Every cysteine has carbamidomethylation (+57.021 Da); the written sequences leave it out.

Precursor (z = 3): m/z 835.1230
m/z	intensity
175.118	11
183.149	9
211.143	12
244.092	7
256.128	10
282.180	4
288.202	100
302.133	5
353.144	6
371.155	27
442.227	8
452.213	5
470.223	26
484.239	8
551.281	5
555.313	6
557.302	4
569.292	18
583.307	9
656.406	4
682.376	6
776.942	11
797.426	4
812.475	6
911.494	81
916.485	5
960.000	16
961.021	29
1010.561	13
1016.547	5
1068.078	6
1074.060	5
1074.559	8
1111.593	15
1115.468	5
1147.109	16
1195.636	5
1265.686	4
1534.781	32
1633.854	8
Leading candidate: IPASDVVPGDVVVLGTGDRVPGDIR (confidence 99%)
Mods: none; Formula: C109H183N31O36; Calculated mass: 2502.3442 Da; Precursor error: +1.2 ppm; Intensity explained: 79%; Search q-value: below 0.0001; From protein: Cation-transporting P-type ATPase N-terminal domain-containing protein (PHATRDRAFT_23629, B7GCD8); Location: 159-183; Precursor neutral mass: 2502.347 Da; Order not shown by the fragments: P8-D10, V11-D18, R19-V20, P21-D23
Assignments: 175.118 (y1+), 288.202 (y2+), 557.302 (y5+), 812.475 (y7+), 776.942 (y15++), 911.494 (y18++), 961.021 (y19++), 1010.561 (y20++), 1068.078 (y21++), 1111.593 (y22++), 1147.109 (y23++), 1195.636 (y24++), 797.426 (y24+++), 211.143 (b2+), 282.180 (b3+), 484.239 (b5+), 583.307 (b6+), 682.376 (b7+), 183.149 (a2+), 555.313 (a6+), 256.128 (internal-PAS), 302.133 (internal-SDV), 371.155 (internal-PASD), 470.223 (internal-PASDV), 569.292 (internal-PASDVV)

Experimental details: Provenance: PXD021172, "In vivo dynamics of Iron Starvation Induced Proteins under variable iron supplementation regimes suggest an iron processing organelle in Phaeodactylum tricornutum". Taxon: Phaeodactylum tricornutum. Sample conditions: material: cells. The protease used was trypsin. For these measurements the instrument was Q Exactive Plus.